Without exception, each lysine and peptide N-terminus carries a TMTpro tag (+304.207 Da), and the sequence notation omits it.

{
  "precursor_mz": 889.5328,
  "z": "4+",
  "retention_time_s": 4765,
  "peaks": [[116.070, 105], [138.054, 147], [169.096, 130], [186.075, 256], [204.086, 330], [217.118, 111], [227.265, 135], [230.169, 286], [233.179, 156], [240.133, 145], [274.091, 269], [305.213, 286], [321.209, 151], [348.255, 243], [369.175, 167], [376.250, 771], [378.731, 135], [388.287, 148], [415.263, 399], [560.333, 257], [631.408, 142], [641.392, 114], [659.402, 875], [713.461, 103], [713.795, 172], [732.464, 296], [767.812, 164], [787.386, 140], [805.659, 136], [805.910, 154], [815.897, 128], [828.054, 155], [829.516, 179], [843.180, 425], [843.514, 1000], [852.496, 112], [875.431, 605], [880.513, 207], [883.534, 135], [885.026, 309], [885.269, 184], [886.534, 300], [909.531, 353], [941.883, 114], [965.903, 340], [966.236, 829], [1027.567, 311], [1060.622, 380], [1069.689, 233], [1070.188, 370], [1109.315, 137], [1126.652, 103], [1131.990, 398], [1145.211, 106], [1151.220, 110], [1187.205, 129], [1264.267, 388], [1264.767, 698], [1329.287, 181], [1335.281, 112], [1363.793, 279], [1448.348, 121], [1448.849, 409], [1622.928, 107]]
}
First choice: APSVPAAEPEYPKGIRAVLLGPPGAGK [90%]
PTMs: only the fixed ones
Molecular formula: C145[13C]21H271N35[15N]6O43
Monoisotopic mass: 3554.0806 Da
Cleavages seen: 7 of 26
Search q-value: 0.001
Protein: Adenylate kinase 2, mitochondrial (AK2, P54819)
Organism: Homo sapiens
Precursor neutral mass: 3554.102 Da
Annotated peaks:
m/z 169.096: int PA
m/z 240.133: int PAA
m/z 305.213: whole tag
m/z 348.255: a1
m/z 369.175: int PAAE
m/z 376.250: b1
m/z 560.333: b3
m/z 631.408: a4
m/z 641.392: b4-18
m/z 659.402: b4
m/z 713.795: y16^3
m/z 843.514: y19^3
m/z 852.496: b19^3
m/z 880.513: b7-18
m/z 885.026: precursor-18^4
m/z 885.269: precursor-17^4
m/z 886.534: y20^3
m/z 966.236: y23^3
m/z 1027.567: b8
m/z 1060.622: y26^3
m/z 1070.188: y16^2
m/z 1264.767: y19^2
m/z 1329.287: y20^2
m/z 1448.849: y23^2

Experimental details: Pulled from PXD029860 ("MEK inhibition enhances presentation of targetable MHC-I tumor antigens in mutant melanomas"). The sample under study is from Homo sapiens. Experimental condition: strain: SK-MEL-28; material: melanoma cells. Proteins were cut into peptides with trypsin. Instrument = Orbitrap Exploris 480; fragmentation = HCD.